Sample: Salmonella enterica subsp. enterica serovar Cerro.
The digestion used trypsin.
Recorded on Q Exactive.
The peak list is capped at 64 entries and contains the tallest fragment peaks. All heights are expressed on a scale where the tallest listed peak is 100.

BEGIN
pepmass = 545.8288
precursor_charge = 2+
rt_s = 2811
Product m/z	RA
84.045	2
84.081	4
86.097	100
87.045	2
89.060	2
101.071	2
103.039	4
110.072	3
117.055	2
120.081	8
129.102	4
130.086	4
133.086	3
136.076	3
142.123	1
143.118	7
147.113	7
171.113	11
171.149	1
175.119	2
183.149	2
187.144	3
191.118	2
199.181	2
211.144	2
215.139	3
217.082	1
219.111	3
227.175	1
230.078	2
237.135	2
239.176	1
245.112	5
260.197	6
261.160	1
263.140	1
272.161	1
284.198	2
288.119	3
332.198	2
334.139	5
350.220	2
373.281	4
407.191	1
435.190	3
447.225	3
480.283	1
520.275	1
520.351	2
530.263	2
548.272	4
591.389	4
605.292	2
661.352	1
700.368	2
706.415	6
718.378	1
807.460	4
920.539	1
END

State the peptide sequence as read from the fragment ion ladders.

Neutral precursor mass: 1089.643 Da, from m/z 545.8288 at charge 2+.

y ions in order from the C-terminus, measured from water plus a proton (19.018):
y1 147.113: +128.095 = K
y2 260.197: +113.084 = L/I
y3 373.281: +113.084 = L/I
y4 520.351: +147.070 = F
y5 591.389: +71.038 = A
y6 706.415: +115.026 = D
y7 807.460: +101.045 = T
y8 920.539: +113.079 = L/I
Step from the last y ion to MH+: 170.11 = a gap, perhaps A + V, or G + L/I

Stepping through the b ions from the N-terminus, beginning from a proton (1.007):
b2 171.113: +170.106 = a gap, perhaps A + V, or G + L/I
b3 284.198: +113.085 = L/I
b 718.378: +434.180 = a gap of unknown composition
The last b ion falls 354.26 short of MH+ minus water, which corresponds to a gap of unknown composition

These steps get as far as {170.106}LTDAFLLK, leaving the gaps open. Mass does not tell L from I, so L stands for either.

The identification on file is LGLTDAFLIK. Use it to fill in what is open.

170.106 = LG (calculated 170.106)
Whole peptide: calculated 1089.643 Da, measured 1089.643.

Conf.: almost certain, 99%
Ion assignments: 84.081 is imm(K-NH3), 86.097 is imm(L/I), 120.081 is imm(F), 129.102 is y_1-H2O, 130.086 is y_1-NH3, 143.118 is a_2, 147.113 is y_1, 171.113 is b_2, 187.144 is internal LT-CO, 191.118 is internal AF-CO, 199.181 is internal LI-CO, 215.139 is internal LT, 217.082 is internal TD, 219.111 is internal AF, 227.175 is internal LI, 260.197 is y_2, 261.160 is internal FL, 272.161 is internal GLT, 284.198 is b_3, 288.119 is internal TDA, 332.198 is internal AFL, 334.139 is internal DAF, 373.281 is y_3, 435.190 is internal TDAF, 447.225 is internal DAFL, 480.283 is y_9-H2O(2+), 520.351 is y_4, 591.389 is y_5, 700.368 is b_7-H2O, 706.415 is y_6, 718.378 is b_7, 807.460 is y_7, 920.539 is y_8